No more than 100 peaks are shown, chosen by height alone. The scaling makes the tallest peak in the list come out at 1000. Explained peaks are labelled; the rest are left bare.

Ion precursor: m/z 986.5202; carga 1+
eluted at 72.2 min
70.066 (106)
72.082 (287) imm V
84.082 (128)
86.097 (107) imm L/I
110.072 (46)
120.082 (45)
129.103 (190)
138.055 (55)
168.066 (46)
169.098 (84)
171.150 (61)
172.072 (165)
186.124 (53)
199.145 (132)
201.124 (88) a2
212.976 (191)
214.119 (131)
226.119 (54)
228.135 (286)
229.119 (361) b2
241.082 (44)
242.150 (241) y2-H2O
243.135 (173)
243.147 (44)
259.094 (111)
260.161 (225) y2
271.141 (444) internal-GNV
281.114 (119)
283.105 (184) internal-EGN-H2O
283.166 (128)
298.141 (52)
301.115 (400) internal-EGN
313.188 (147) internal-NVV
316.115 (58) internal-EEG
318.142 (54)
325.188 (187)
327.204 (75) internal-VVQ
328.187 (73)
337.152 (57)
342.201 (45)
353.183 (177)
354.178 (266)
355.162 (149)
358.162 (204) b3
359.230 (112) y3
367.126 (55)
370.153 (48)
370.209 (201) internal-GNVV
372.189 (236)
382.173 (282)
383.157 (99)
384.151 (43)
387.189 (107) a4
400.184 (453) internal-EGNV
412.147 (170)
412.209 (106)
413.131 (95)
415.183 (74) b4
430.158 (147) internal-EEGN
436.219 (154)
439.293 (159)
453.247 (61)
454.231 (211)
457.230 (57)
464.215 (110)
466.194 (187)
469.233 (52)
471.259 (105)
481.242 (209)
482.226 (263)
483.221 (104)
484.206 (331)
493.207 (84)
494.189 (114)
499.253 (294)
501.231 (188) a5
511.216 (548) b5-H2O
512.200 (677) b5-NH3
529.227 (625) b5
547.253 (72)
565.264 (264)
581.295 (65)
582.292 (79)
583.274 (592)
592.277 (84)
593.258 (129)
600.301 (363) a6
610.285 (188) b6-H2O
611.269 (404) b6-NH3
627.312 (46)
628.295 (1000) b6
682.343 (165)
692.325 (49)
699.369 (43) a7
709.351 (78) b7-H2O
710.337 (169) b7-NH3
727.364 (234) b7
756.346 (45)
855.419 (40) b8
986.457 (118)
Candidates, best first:
1. VEEGNVVQL, probability 95%
Theoretical neutral mass: 985.5080 Da; Mass error: +5.0 ppm; Intensity explained: 49%; Organism: Homo sapiens; Precursor neutral mass: 985.513 Da; Order not shown by the fragments: V1-E2

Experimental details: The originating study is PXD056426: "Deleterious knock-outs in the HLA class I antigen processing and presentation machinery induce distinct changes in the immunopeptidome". Species sampled: Homo sapiens. The study examines how knocking out single genes of the HLA class I antigen processing and presentation machinery (B2M, TAP1, TAP2, TAPBP, IRF2, PDIA3, ERAP1, GANAB, SPPL3, CANX, CALR) in isogenic HAP1 cells changes the presented immunopeptidome compared with wild type cells. Three biological replicates per clone were immunoprecipitated for HLA-I peptides and measured by DDA and DIA, alongside shotgun proteomics. HLA-I complexes immunoprecipitated with cross-linked W6/32 antibody from 10^8 cells, C18 desalting, iRT spike-in; Easy-nLC 1200 with 450 mm C18 column, 120 min gradient, Q Exactive HF-X, DDA Top20 and DIA. Experimental condition: strain: HAP1; material: cultured cells; extract: HLA class I immunopeptides (W6/32 immunoprecipitation). Digestion: none; peptides measured without protease treatment. Fragmentation | HCD.